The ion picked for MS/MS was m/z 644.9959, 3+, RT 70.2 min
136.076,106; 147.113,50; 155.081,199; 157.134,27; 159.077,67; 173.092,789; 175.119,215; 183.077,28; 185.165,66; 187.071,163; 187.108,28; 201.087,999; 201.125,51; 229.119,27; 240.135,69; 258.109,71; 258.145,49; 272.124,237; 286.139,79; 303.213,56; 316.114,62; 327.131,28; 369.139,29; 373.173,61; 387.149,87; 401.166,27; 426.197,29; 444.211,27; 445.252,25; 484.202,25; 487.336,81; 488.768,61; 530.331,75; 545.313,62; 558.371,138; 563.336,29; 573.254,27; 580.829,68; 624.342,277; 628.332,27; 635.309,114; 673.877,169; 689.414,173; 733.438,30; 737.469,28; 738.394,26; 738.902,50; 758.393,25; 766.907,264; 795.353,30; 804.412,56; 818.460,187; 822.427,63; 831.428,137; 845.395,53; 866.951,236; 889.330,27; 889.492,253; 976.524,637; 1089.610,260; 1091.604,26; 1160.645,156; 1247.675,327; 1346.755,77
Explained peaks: y1 +R (175.119); y2 +K (303.213); y4 +AL (487.336); y5 +A (558.371); y6 +M (689.414); y7 +E (818.460); y8 +A (889.492); y8++ (445.252); y9 +S (976.524); y9++ (488.768); y10 +L (1089.610); y10++ (545.313); y11 +A (1160.645); y11++ (580.829); y12 +S (1247.675); y12++ (624.342); y13 +V (1346.755); y13++ (673.877); y14++ +E (738.394); y15++ +G (766.907); y16++ +E (831.428); y17++ +A (866.951); b2 +AE (201.087); b3 +A (272.124); b4 +E (401.166); y15-NH3++ (758.393); y16-H2O++ (822.427); b2-H2O (183.077); a2 (173.092); a4 (373.173); internal SA (159.077); internal EG (187.071); internal VS (187.108); internal LS (201.125); internal EV (229.119); internal VSA-H2O (240.135); internal AEG (258.109); internal VSA (258.145); internal GEV (286.139); internal EGE (316.114); internal EAEG (387.149)
Hits:
1. AEAEGEVSALSAEMAALKR: 99%
PTMs: none; Calculated mass: 1931.9622 Da; Explained intensity: 86%; Backbone bonds with an ion: 16 of 18; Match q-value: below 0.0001; Taxon: Paracoccus denitrificans; Observed mass: 1931.966 Da; Order taken from the database: A1-E2, A16-L17

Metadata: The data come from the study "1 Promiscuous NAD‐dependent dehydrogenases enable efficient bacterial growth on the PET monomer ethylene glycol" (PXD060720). Sample species: Paracoccus denitrificans SD1. Experimental condition: material: cells. Proteins were digested with trypsin. MS instrument: Orbitrap Exploris 480 | fragmentation: HCD.